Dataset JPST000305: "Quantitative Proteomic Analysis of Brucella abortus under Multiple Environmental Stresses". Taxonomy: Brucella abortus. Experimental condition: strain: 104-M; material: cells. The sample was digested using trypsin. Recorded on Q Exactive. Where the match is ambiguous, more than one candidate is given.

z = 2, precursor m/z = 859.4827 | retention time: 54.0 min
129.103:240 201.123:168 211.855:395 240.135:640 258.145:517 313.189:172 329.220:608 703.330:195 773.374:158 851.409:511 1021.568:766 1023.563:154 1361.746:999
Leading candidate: VTGVPSGVPFPEYLKK (prob. 0.90)
Modified residues: none | Molecular formula: C82H128N18O22 | Theoretical neutral mass: 1716.9451 Da | Precursor mass error: +3.4 ppm | Share of listed intensity explained: 60% | Bonds covered: 4 of 15 | Source protein: Iron compound ABC transporter, periplasmic iron (BruAb2_0553, Q578G4) | Protein positions: 72-87 | Organism: Brucella abortus | Precursor neutral mass: 1716.951 Da | Order not fixed by the main ion series: V1-T2, P5-V8, P9-K16
Identified fragments: 1021.57 is y8, 1361.75 is y12, 201.12 is b2, 258.15 is b3, 129.10 is y1-H2O, 240.14 is b3-H2O